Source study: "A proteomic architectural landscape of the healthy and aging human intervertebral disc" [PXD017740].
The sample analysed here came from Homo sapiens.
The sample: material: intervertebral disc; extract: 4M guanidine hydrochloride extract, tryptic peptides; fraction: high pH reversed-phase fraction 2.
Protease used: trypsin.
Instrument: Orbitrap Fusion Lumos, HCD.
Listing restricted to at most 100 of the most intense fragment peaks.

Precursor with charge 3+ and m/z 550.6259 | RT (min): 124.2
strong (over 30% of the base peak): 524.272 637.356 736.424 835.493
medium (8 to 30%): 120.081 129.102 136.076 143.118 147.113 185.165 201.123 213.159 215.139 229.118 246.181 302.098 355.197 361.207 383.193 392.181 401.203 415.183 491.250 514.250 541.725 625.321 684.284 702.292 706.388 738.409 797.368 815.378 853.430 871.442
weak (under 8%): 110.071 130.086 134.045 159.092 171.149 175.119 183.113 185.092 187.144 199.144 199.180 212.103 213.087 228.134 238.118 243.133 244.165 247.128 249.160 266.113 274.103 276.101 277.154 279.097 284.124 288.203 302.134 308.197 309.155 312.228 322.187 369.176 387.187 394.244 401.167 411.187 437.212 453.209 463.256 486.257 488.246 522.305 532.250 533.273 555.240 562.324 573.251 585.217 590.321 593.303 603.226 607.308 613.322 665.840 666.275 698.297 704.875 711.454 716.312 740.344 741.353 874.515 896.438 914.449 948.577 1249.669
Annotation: y1 +K (147.113); y2 +V (246.181); y3 +D (361.207); y4 +Y (524.272); y5 +L (637.356); y6 +V (736.424); y7 +V (835.493); y8 +L (948.577); y11 +DGE (1249.669); b3 +ETA (302.134); b4 +V (401.203); b6 +DG (573.251); b7 +E (702.292); b8 +L (815.378); b9 +V (914.449); y1-H2O (129.102); y1-NH3 (130.086); b2-H2O (213.087); b3-H2O (284.124); b4-H2O (383.193); b6-H2O (555.240); b7-H2O (684.284); b8-H2O (797.368); b9-H2O (896.438); int(VV-CO) (171.149); int(LV-CO) (185.165); int(VV) (199.144); int(LV) (213.159); int(EL-CO) (215.139); int(EL) (243.133); int(LY-CO) (249.160); int(LY) (277.154); int(YD) (279.097); int(DGE) (302.098); int(LVV) (312.228); int(TAVD) (387.187); int(LYD) (392.181); int(VDGE) (401.167); int(DGEL) (415.183); int(VLYD) (491.250); imm. Y (136.076)
Proposed peptides: {"ETAVDGELVVLYDVK": 0.99}
Modifications: none
Monoisotopic mass: 1648.8560 Da
Precursor mass error: -0.1 ppm
Backbone bonds with an ion: 11 of 14
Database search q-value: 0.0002
Source protein: Inter-alpha-trypsin inhibitor heavy chain H2 (ITIH2, P19823)
Protein positions: 266-280
Taxon: Homo sapiens
Precursor neutral mass: 1648.856 Da
Residues whose order the peaks leave open: E1-A3, D5-G6